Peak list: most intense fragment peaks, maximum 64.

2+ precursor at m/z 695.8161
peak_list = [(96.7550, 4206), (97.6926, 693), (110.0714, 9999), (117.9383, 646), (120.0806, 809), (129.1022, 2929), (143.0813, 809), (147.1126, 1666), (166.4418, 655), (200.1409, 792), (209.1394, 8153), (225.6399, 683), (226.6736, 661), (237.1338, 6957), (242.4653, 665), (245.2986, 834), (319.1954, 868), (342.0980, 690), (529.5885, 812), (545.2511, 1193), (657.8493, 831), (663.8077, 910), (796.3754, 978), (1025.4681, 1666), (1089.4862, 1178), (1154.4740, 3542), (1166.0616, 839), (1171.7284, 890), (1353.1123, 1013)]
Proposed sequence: HVENDQDFSTAK
Probability correct: 90%
Modified residues: none
Calculated mass: 1389.6161 Da
Error: +1.1 ppm
Explained intensity: 66%
Bonds covered: 5 of 11
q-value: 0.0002
Protein match: Proteasome inhibitor PI31 subunit (TRIADDRAFT_58401, B3S203)
Observed mass: 1389.618 Da
Residues the ladder does not order: H1-V2, N4-D5, Q6-S9, T10-A11
Ion assignments:
110.0714	Imm-H
209.1394	a_2+
237.1338	b_2+
1154.4740	y_10+
129.1022	y_1-H2O+
147.1126	y_1+
1025.4681	y_9+
796.3754	y_7+
319.1954	y_3+
120.0806	Imm-F

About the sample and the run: The sample originates from Trichoplax sp. H2. Peptides were generated by digestion with trypsin. Mass spectrometer Q Exactive, fragmentation HCD.